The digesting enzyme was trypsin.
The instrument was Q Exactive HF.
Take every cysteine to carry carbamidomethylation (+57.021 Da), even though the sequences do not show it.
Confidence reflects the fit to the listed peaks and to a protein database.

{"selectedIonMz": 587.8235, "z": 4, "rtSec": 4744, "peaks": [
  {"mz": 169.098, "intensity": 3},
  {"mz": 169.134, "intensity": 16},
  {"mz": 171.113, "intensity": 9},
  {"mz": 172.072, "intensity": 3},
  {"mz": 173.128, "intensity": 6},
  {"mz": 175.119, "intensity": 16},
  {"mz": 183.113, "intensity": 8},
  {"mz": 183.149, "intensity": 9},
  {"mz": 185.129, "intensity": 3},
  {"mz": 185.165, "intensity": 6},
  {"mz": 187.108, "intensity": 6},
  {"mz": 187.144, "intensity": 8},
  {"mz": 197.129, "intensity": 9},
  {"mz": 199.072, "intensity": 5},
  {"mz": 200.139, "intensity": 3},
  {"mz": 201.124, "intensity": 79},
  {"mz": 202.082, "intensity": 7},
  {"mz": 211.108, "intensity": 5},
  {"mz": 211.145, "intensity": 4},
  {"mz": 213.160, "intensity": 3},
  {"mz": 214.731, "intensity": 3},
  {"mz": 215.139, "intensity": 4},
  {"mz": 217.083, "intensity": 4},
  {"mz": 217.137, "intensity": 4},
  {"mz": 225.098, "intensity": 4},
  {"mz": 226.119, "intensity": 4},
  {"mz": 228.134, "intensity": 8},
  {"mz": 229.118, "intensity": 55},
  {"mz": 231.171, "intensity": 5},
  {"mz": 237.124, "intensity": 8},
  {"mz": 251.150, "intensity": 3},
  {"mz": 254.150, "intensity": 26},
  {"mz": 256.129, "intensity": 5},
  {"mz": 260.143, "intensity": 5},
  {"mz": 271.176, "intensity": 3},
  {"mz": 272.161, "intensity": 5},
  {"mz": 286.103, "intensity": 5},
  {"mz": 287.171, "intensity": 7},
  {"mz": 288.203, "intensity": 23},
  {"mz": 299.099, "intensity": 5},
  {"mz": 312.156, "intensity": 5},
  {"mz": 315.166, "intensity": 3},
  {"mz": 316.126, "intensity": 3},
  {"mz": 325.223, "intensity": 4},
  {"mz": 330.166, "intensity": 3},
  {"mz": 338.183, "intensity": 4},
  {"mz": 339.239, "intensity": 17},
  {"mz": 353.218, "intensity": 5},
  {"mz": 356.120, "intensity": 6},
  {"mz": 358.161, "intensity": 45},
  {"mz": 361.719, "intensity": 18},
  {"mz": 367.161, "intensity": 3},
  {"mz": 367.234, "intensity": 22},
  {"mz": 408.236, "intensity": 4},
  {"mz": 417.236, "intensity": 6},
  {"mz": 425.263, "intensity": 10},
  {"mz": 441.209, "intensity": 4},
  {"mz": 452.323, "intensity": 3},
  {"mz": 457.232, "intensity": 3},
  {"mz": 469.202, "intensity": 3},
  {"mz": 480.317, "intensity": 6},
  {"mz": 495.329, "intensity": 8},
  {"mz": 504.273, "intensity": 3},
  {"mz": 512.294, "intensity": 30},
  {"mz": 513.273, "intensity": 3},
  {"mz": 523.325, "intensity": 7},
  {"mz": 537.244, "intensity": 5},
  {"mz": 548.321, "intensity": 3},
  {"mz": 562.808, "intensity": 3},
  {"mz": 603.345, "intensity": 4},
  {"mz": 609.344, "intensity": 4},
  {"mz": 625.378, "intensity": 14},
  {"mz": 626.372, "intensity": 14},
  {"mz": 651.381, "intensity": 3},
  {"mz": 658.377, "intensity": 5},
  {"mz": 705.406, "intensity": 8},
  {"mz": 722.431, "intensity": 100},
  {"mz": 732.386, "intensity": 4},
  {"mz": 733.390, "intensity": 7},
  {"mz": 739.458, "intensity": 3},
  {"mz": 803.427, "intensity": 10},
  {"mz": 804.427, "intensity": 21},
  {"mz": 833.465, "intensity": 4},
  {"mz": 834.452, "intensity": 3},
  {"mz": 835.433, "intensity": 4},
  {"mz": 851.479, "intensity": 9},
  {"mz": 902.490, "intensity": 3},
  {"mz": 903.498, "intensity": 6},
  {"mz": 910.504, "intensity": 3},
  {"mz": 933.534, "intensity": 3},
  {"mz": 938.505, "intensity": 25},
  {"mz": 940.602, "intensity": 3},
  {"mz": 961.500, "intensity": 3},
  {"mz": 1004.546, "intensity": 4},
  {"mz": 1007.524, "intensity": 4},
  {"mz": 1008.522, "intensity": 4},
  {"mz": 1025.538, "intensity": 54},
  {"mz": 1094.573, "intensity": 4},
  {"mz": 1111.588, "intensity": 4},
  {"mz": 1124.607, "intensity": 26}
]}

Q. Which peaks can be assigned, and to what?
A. y1 +R 175.119, y2 +L 288.203, y3 +H 425.263, y4 +S 512.294, y5 +L 625.378, y6 +P 722.431, y6^2 361.719, y7 +E 851.479, y8 +S 938.505, y9 +S 1025.538, y9^2 513.273, y10 +V 1124.607, y10^2 562.808, b2 +MK 260.143, b6 626.372, b7 +I 739.458, b12 1111.588, y2-NH3 271.176, y3-NH3 408.236, y6-NH3 705.406, y7-H2O 833.465, y7-NH3 834.452, y7-H2O^2 417.236, y9-H2O 1007.524, y9-H2O^2 504.273, b6-NH3 609.344, b12-NH3 1094.573, internal-VS-H2O 169.098, internal-PV-CO 169.134, internal-GL 171.113, internal-GN 172.072, internal-LS-CO 173.128, internal-LS-H2O 183.113, internal-PL-CO 183.149, internal-IV-CO 185.165, internal-VS 187.108, internal-PV 197.129, internal-SE-H2O 199.072, internal-LS 201.124, internal-NS 202.082, internal-PL 211.145, internal-IV 213.160, internal-SE 217.083, internal-SH 225.098, internal-GGI 228.134, internal-HL 251.150, internal-PVG 254.150, internal-SGGI 315.166, internal-GNSG 316.126, internal-KPV 325.223, internal-LSH 338.183, internal-PVGL 367.234, internal-PVGLI 480.317, internal-PLSHL 548.321, y9-H2O 13C 1008.522

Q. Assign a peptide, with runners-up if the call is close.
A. MKPVGLIGNSGGIVSSEPLSHLR (prob. 99%)

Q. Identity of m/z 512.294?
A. The ion observed at m/z 512.294 is y4. It represents the last 4 residues (SHLR), charge 1+.

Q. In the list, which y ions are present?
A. y1, y2, y3, y4, y5, y6, y7, y8, y9 and y10.

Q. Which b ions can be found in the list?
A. b2, b6, b7 and b12.